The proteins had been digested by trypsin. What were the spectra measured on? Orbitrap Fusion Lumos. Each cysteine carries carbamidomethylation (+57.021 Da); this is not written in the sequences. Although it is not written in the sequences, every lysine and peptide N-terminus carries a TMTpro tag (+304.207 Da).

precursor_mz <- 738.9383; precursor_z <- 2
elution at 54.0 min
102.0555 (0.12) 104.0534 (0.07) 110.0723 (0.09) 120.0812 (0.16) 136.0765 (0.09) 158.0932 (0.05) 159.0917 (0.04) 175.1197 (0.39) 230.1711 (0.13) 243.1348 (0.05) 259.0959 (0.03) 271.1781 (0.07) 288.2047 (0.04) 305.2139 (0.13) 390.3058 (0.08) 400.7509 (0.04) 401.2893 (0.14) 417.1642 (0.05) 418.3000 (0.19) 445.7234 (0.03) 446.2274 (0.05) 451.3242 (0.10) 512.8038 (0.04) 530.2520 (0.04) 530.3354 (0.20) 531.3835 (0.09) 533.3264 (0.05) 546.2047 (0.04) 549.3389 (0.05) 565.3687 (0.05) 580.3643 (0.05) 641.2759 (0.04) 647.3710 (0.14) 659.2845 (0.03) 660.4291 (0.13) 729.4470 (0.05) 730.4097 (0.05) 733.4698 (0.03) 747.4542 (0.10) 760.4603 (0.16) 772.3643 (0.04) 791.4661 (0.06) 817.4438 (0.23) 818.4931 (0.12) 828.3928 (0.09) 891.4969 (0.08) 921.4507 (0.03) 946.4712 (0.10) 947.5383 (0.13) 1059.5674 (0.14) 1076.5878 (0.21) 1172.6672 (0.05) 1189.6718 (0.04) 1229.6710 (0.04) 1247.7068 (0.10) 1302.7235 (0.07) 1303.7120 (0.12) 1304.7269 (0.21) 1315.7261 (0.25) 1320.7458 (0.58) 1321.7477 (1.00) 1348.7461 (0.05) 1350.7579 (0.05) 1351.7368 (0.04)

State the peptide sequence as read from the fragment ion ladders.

Taking the precursor at m/z 738.9383 with its charge of 2+, we get a neutral mass of 1475.862 Da.

Series: y; read from: C-terminus; start: water plus a proton (19.018):
y1 175.1197: +156.1019 = R
y2 288.2047: +113.0850 = L/I
y3 401.2893: +113.0846 = L/I
y4 530.3354: +129.0461 = E
y6 730.4097: +200.0743 = a mass that would fit A + E
y7 817.4438: +87.0341 = S
y8 946.4712: +129.0274 = E
y9 1059.5674: +113.0962 = L/I
Difference between MH+ and the last y ion: 417.30 = L/I with the terminal +304.21

With a proton (1.007) as the starting point, the b ladder from the N-terminus reads:
b1 418.3000: +417.2927 = L/I with the terminal +304.21
b2 531.3835: +113.0835 = L/I
b3 660.4291: +129.0456 = E
b4 747.4542: +87.0251 = S
b5 818.4931: +71.0389 = A
b6 947.5383: +129.0452 = E
b7 1076.5878: +129.0495 = E
b8 1189.6718: +113.0840 = L/I
From: last b ion; to: whole peptide (MH+ - H2O); difference: 269.19 = a mass that would fit L/I + R

The matching peptide is LIESAEELIR; 1475.852 Da is its calculated mass. The masses do not tell L from I, so that choice is not read from the ladders.

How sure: 0.99
Ions assigned:
  102.0555 imm. E
  158.0932 y1-17
  175.1197 y1
  271.1781 y2-17
  288.2047 y2
  305.2139 whole tag
  390.3058 a1
  401.2893 y3
  417.1642 int(ESAE)
  418.3000 b1
  530.3354 y4
  531.3835 b2
  660.4291 b3
  729.4470 b4-18
  730.4097 y6
  747.4542 b4
  817.4438 y7
  818.4931 b5
  946.4712 y8
  947.5383 b6
  1059.5674 y9
  1076.5878 b7
  1189.6718 b8